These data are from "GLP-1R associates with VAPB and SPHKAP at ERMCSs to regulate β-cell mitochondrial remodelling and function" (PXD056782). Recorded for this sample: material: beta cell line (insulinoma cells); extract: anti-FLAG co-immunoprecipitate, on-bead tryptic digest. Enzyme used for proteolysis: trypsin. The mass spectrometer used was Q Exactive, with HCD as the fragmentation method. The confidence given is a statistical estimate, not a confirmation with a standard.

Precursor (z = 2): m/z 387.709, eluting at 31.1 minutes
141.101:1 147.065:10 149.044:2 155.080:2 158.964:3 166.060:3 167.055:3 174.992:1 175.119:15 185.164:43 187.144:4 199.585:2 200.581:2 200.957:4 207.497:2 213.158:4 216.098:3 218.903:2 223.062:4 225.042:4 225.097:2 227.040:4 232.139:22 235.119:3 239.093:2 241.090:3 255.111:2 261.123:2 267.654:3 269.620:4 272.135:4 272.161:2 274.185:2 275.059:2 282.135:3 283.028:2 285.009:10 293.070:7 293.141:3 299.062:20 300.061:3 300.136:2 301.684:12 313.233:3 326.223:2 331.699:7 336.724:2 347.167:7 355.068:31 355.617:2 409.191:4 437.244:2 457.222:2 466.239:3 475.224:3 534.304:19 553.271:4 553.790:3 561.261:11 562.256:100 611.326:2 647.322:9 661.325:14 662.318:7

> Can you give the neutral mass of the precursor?
Neutral mass = 2 × (m/z − 1.00728) = 773.403 Da.

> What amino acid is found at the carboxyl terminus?
Arginine, i.e. R.

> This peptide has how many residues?
Residue count: 7.

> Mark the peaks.
| m/z | ion |
|---|---|
| 175.119 | y1 |
| 185.164 | a2 |
| 213.158 | b2 |
| 216.098 | SQ internal |
| 232.139 | y2 |
| 347.167 | y3 |
| 475.224 | y4 |
| 562.256 | y5 |
| 661.325 | y6 |

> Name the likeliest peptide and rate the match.
LVSQDGR (prob. 99%)

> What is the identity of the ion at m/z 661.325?
The peak at m/z 661.325 comes from y6, that is, the last 6 residues (VSQDGR), charge 1+.

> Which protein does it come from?
Nucleolin (Ncl, P13383), residues 425 to 431 (other genes whose proteins hold it: 1).